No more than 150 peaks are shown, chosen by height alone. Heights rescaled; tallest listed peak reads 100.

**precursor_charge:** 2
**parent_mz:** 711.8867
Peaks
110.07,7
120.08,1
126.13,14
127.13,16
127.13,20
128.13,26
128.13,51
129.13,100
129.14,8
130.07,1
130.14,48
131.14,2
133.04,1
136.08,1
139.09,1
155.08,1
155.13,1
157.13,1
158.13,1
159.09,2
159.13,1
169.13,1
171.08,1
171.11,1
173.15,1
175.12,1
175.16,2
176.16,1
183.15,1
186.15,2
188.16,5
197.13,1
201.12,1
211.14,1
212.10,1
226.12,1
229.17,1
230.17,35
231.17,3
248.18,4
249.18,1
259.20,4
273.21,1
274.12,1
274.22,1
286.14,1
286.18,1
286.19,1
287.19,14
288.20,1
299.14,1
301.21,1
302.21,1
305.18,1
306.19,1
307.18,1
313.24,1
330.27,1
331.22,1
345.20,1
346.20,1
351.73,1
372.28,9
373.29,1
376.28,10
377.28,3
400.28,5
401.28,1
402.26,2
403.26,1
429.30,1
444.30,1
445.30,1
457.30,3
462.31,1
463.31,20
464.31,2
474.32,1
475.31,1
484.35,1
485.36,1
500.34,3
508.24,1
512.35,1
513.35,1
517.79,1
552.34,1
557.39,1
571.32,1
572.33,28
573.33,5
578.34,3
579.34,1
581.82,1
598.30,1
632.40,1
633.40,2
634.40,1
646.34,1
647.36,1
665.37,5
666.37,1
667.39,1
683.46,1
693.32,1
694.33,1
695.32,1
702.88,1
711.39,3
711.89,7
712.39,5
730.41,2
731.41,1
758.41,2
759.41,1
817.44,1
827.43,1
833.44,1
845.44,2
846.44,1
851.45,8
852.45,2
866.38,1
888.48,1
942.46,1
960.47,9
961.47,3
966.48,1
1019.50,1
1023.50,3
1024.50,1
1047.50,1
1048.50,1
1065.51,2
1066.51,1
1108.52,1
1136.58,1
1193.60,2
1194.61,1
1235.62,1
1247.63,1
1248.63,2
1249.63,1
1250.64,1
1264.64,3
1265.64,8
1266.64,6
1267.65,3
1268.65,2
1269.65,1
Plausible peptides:
1) (tmt)-GIGN(deam)WSDSK(tmt) - high
Theoretical neutral mass: 1421.7556 Da
Precursor error: +2.3 ppm
Observed mass: 1421.759 Da
Stretches of unproven order: none
Annotated peaks: 126.13 reporter | 127.13 reporter | 127.13 reporter | 128.13 reporter | 128.13 reporter | 129.13 reporter | 129.14 reporter | 130.14 reporter | 131.14 reporter | 159.09 Imm-W | 171.11 int IG | 230.17 whole tag | 231.17 whole tag iso1 | 259.20 a1 | 274.12 int WS | 286.14 int IGN(deam) | 287.19 b1 | 288.20 b1 iso1 | 372.28 a2 | 373.29 a2 iso1 | 376.28 y1 | 377.28 y1 iso1 | 400.28 b2 | 401.28 b2 iso1 | 429.30 a3 | 445.30 y2-H2O | 457.30 b3 | 463.31 y2 | 464.31 y2 iso1 | 572.33 b4 | 573.33 b4 iso1 | 578.34 y3 | 579.34 y3 iso1 | 647.36 y4-H2O | 665.37 y4 | 666.37 y4 iso1 | 702.88 precursor-H2O²⁺ | 711.89 precursor²⁺ | 712.39 precursor²⁺ iso1 | 730.41 a5 | 731.41 a5 iso1 | 758.41 b5 | 759.41 b5 iso1 | 817.44 a6 | 827.43 b6-H2O | 833.44 y5-H2O | 845.44 b6 | 846.44 b6 iso1 | 851.45 y5 | 852.45 y5 iso1 | 942.46 b7-H2O | 960.47 b7 | 961.47 b7 iso1 | 966.48 y6 | 1019.50 a8 | 1023.50 y7 | 1024.50 y7 iso1 | 1047.50 b8 | 1048.50 b8 iso1 | 1136.58 y8

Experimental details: Source organism: Mus musculus. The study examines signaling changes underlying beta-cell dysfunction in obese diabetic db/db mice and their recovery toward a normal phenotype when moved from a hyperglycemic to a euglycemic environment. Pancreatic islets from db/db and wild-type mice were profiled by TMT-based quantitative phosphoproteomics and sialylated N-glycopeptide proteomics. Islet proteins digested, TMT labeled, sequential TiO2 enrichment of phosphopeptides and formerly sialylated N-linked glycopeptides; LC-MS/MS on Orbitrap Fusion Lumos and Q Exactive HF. The sample: strain: C57BL/6J; material: pancreatic islets.